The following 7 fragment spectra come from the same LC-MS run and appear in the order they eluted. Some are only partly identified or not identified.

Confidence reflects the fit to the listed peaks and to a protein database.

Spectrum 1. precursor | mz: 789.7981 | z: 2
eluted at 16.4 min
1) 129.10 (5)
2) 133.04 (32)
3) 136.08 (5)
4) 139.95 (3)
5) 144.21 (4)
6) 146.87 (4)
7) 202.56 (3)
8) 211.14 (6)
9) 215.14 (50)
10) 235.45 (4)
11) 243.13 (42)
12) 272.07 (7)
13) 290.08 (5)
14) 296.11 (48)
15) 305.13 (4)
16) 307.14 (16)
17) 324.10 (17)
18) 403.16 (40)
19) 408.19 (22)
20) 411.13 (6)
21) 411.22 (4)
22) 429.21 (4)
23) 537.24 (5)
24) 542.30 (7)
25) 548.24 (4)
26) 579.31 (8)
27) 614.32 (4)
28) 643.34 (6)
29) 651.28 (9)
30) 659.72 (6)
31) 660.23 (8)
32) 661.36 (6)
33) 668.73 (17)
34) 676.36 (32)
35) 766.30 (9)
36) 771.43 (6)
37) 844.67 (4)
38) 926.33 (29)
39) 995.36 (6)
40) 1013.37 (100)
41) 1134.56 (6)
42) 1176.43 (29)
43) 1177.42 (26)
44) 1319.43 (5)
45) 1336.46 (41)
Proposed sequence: LEC[Carbamidomethyl]YSC[Carbamidomethyl]DNETC[Carbamidomethyl]K
Est. probability: 0.99
Other contenders: none close
Fragment matches: y8 1013.37 | a2 215.14 | C[Carbamidomethyl]Y-CO internal 296.11 | b2 243.13 | y10 1336.46 | b3 403.16 | imm C(cam) 133.04 | y9 1176.43 | y7 926.33 | y3 408.19 | C[Carbamidomethyl]Y internal 324.10 | y10 2+ 668.73 | y2 307.14 | y5 651.28 | y6 766.30 | y10-H2O 2+ isotope 660.23 | EC[Carbamidomethyl]-H2O internal 272.07 | C[Carbamidomethyl]YS internal 411.13 | y8-H2O 995.36 | y10-H2O 2+ 659.72 | EC[Carbamidomethyl] internal 290.08 | y4 537.24 | imm Y 136.08 | y10-NH3 1319.43 | y1-H2O 129.10

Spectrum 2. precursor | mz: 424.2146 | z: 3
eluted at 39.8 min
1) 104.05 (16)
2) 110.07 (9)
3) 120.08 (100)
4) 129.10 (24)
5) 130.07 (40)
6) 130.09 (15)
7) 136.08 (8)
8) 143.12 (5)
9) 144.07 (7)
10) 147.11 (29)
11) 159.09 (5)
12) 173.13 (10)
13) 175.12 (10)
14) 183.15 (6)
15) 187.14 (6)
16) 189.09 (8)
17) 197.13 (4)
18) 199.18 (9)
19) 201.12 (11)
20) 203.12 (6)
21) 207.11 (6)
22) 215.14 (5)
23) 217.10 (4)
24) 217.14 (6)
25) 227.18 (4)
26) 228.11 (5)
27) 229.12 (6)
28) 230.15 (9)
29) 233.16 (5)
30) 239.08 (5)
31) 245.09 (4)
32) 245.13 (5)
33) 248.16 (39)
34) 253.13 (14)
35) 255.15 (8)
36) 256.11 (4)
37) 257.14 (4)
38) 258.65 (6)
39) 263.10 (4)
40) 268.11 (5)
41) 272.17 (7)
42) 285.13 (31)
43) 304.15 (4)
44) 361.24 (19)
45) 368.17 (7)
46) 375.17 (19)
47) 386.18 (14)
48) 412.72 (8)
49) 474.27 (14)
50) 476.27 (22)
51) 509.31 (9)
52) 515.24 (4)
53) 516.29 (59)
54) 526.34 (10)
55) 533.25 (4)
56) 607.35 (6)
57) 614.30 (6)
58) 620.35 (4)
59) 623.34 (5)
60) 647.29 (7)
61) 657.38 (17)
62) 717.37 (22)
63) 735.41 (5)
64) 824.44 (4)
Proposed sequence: FHTFNFDITK selected as M+1
Est. probability: 0.99
Other contenders: none close
Fragment matches: imm F 120.08 | y2 248.16 | b2 285.13 | y1 147.11 | y1-H2O 129.10 | y4 476.27 | y3 361.24 | y1-NH3 130.09 | b3 386.18 | DI-CO internal 201.12 | imm H 110.07 | y2-H2O 230.15 | b3-H2O 368.17 | DI internal 229.12 | IT-CO internal 187.14 | y5 623.34 | IT internal 215.14 | FD internal 263.10 | b4 533.25 | IT-H2O internal 197.13 | b4-H2O 515.24 | a2 257.14

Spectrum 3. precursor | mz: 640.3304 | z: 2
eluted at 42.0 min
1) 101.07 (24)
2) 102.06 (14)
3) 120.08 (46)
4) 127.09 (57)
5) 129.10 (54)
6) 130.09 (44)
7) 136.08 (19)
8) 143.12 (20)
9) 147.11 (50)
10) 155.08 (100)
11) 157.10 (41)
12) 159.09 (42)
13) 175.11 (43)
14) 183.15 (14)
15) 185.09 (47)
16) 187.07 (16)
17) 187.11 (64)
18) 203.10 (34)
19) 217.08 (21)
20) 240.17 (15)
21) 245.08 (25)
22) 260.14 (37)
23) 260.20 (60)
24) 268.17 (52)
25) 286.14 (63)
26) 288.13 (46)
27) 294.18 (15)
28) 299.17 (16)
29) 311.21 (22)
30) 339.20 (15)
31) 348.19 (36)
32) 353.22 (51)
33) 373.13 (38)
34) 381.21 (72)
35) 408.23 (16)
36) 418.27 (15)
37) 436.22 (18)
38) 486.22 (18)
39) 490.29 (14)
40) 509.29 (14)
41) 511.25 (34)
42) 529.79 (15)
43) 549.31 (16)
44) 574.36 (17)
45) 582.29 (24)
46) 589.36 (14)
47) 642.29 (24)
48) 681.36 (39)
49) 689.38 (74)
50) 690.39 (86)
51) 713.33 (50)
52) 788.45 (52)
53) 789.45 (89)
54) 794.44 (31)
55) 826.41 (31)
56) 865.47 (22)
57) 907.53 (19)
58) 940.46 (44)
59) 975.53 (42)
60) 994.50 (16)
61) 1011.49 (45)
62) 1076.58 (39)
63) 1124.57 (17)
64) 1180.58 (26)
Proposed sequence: GPLANLAMYGSGK selected as M+1
Est. probability: 0.99
Other contenders: none close
Fragment matches: b2 155.08 | y2-NH3 187.11 | a2 127.09 | y1-H2O 129.10 | b3 268.17 | y1 147.11 | y7 713.33 | y10 1011.49 | y1-NH3 130.09 | y9 940.46 | y4 348.19 | y5 511.25 | y8 826.41 | y6 642.29 | a4 311.21 | imm Y 136.08 | b5-NH3 436.22 | y11 1124.57 | b6-NH3 549.31 | LAN internal 299.17 | b4 339.20 | a3 240.17

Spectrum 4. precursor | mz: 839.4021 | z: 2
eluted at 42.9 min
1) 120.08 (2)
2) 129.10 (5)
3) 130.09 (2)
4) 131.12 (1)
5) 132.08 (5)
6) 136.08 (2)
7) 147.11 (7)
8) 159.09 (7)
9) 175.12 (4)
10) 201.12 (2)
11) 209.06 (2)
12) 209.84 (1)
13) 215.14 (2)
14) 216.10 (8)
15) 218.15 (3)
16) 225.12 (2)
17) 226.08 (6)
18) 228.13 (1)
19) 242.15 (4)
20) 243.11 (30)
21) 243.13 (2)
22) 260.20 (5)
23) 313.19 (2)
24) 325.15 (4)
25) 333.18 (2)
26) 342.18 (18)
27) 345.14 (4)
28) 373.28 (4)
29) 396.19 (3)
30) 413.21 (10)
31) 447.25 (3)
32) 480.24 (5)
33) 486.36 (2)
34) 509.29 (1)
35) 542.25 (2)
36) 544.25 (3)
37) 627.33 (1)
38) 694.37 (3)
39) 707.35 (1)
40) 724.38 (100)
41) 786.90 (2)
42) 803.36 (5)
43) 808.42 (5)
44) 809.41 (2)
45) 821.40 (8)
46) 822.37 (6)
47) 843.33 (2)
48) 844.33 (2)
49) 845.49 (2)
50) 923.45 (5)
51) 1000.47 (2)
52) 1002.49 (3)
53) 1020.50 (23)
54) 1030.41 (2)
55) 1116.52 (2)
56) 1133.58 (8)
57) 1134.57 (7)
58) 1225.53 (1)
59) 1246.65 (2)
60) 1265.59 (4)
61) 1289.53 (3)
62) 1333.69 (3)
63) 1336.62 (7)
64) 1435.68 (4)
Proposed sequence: NQVAMNPN[Deamidated]NTIFDAK
Est. probability: 0.80
Other contenders: NQVAMNPNN[Deamidated]TIFDAK - 0.15
Fragment matches, assuming the first: b2 243.11 | y9 1020.50 | b3 342.18 | b4 413.21 | NT internal 216.10 | y1 147.11 | y12 1336.62 | b2-NH3 226.08 | y8 923.45 | y1-H2O 129.10 | y4 480.24 | y7 808.42 | y13 1435.68 | y11 1265.59 | b3-NH3 325.15 | y9-H2O 1002.49 | b4-NH3 396.19 | y6 694.37 | b5 544.25 | y2 218.15 | y2-NH3 201.12 | imm F 120.08 | y10-H2O 1116.52 | y3 333.18 | y1-NH3 130.09 | TI internal 215.14 | QV internal 228.13

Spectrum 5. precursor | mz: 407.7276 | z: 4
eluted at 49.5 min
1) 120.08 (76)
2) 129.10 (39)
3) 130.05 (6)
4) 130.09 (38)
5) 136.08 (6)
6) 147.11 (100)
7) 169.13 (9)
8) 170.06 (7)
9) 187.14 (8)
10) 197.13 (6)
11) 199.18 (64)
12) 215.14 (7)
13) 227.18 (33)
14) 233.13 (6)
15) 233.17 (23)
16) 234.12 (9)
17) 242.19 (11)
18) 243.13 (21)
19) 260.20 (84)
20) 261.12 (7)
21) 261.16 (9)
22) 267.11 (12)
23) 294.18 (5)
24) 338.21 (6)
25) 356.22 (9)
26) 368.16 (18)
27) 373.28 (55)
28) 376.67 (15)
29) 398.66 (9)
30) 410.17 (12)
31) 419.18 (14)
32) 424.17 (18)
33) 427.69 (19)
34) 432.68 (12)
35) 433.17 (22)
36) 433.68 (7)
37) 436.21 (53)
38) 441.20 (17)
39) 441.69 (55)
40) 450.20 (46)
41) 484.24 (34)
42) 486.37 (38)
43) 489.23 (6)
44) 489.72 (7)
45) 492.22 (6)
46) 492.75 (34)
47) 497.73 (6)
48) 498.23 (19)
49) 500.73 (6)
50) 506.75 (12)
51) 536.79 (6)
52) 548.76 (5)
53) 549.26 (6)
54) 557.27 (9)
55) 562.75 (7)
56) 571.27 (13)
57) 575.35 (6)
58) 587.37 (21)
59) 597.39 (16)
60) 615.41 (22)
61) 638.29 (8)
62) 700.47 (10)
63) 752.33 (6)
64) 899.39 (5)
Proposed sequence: HEKNENFLELLIK selected as M+1
Est. probability: 0.99
Other contenders: none close
Fragment matches: y1 147.11 | y2 260.20 | imm F 120.08 | LL-CO internal 199.18 | y3 373.28 | b7-NH3 2+ 441.69 | b7 2+ 450.20 | y1-H2O 129.10 | y1-NH3 130.09 | y4 486.37 | LL internal 227.18 | FL-CO internal 233.17 | y5 615.41 | LE internal 243.13 | b8-NH3 2+ 498.23 | b6-NH3 2+ 368.16 | b7-H2O 2+ 441.20 | y5-H2O 597.39 | b6 2+ 376.67 | b9 2+ 571.27 | b2 267.11 | b8 2+ 506.75 | y2-H2O 242.19 | LEL internal 356.22 | FL internal 261.16 | y3 2+ 187.14 | b5 638.29 | LE-CO internal 215.14 | b9-NH3 2+ 562.75 | b6 752.33 | b8-H2O 2+ 497.73 | b4-NH3 492.22 | LEL-H2O internal 338.21 | b7 899.39

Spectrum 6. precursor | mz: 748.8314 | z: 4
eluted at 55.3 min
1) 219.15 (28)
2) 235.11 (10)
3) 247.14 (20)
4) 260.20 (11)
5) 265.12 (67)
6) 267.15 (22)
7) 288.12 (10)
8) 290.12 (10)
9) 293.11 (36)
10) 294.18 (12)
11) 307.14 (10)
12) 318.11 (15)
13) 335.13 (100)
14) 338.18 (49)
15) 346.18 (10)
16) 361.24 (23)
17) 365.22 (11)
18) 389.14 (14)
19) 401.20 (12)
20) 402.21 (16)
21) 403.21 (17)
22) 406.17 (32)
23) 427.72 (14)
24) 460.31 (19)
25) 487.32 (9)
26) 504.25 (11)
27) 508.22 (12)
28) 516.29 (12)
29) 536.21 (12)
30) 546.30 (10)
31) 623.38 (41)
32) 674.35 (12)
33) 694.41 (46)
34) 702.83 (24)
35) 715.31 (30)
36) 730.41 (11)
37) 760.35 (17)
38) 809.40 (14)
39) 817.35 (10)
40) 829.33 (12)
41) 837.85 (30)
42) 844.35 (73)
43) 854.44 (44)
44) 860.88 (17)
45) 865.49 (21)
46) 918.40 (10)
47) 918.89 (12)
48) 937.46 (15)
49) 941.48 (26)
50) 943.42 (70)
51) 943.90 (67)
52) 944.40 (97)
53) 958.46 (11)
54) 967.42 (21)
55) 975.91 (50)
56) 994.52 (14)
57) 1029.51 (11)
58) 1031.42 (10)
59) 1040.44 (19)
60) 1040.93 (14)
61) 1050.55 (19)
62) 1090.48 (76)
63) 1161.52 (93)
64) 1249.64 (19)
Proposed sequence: FPTSLQADGSDAMHTDPDYSC[Carbamidomethyl]AYVTIK selected as M+2
Est. probability: 0.80
Other contenders: FPTSLQ[Deamidated]ADGSDAMHTDPDYSC[Carbamidomethyl]AYVTIK selected as M+1 - 0.10
Fragment matches, assuming the first: b18 2+ isotope 944.40 | b18 2+ 943.90 | y6 694.41 | y7 854.44 | y5 623.38 | b16 2+ 837.85 | y8 941.48 | y3 361.24 | y4 460.31 | y7 2+ 427.72 | b6 674.35 | b16-NH3 2+ 829.33 | y2 260.20 | b5 546.30 | b3 346.18

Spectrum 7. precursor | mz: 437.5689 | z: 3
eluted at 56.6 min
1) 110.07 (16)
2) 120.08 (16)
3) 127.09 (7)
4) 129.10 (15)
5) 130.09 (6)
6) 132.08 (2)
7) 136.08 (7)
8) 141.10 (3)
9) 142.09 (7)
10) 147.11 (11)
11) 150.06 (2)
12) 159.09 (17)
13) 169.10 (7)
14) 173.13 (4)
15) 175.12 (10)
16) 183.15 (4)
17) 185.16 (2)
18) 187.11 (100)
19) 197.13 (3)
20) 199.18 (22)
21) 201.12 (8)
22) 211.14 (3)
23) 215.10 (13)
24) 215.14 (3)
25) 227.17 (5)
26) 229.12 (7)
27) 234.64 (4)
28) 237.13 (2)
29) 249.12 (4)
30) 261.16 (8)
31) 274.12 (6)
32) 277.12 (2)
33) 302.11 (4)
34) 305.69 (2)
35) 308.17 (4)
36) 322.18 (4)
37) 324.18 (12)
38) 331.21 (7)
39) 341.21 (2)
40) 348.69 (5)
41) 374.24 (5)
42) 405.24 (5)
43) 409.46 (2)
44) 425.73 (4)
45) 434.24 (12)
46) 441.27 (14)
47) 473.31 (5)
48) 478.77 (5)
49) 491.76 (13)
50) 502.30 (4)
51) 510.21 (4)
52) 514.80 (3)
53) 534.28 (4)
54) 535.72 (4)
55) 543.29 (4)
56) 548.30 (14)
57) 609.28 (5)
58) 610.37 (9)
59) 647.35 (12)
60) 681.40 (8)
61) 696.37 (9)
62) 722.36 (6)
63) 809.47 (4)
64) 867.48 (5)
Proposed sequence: DVLDWAHVINK selected as M+1
Est. probability: 0.99
Other contenders: none close
Fragment matches: a2 187.11 | imm W 159.09 | imm H 110.07 | y1-H2O 129.10 | y9 2+ 548.30 | y8 2+ 491.76 | b2 215.10 | y7 2+ 434.24 | y1 147.11 | y5 610.37 | y2 261.16 | y6 681.40 | LD-CO internal 201.12 | LD internal 229.12 | DW-CO internal 274.12 | y1-NH3 130.09 | y4 473.31 | y3 374.24 | y7 867.48 | AHV internal 308.17 | DW internal 302.11 | DWAH internal 510.21 | y7-NH3 2+ 425.73 | HV internal 237.13 | y5 2+ 305.69 | y6 2+ 341.21

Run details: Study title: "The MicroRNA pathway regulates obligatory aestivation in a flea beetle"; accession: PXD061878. Species: Psylliodes chrysocephalus. Experimental condition: material: whole body, adult females (pool of 4). For digestion, trypsin was used. Mass spectrometer Q Exactive, fragmentation HCD.